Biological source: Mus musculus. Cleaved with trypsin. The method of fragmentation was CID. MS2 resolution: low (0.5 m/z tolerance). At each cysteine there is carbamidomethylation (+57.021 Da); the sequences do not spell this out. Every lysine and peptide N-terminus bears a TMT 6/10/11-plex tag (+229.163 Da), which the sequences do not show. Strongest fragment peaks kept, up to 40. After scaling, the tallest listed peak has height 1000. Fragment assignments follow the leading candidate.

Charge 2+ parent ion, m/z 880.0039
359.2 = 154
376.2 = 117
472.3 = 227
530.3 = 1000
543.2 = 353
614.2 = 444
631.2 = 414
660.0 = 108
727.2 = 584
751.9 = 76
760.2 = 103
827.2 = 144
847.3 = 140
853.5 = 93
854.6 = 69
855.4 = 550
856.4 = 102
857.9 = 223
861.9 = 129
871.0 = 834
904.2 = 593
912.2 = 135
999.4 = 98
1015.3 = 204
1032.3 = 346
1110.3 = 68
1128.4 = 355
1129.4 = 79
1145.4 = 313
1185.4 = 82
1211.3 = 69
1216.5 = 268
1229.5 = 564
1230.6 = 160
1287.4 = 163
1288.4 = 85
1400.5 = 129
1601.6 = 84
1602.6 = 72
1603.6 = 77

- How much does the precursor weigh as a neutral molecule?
  1757.993 Da, obtained as 2 × (m/z − 1.00728).

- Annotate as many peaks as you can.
  y1 = 376.2, y3 = 530.3, y4 = 631.2, y5 = 760.2, y6 = 847.3, y7 = 904.2, y8 = 1032.3, y9 = 1145.4, y10 = 1216.5, y11 = 1287.4, y12 = 1400.5, b3 = 543.2, b4 = 614.2, b5 = 727.2, b6 = 855.4, b7 = 912.2, b8 = 999.4, b9 = 1128.4, b10 = 1229.5, y8-NH3 = 1015.3, b9-H2O = 1110.3, b10-H2O = 1211.3, b1 or y1-NH3 = 359.2, parent-H2O++ = 871.0, b6 M+1 = 856.4, b9 M+1 = 1129.4, b10 M+1 = 1230.6, y11 M+1 = 1288.4

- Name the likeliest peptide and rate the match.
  {"ELAALQGSETPGK": "confident"}

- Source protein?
  Muscarinic acetylcholine receptor M1 (Chrm1, P12657), residues 221 to 233.

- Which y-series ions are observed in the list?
  y1, y3, y4, y5, y6, y7, y8, y9, y10, y11 and y12.

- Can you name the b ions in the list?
  b3, b4, b5, b6, b7, b8, b9 and b10.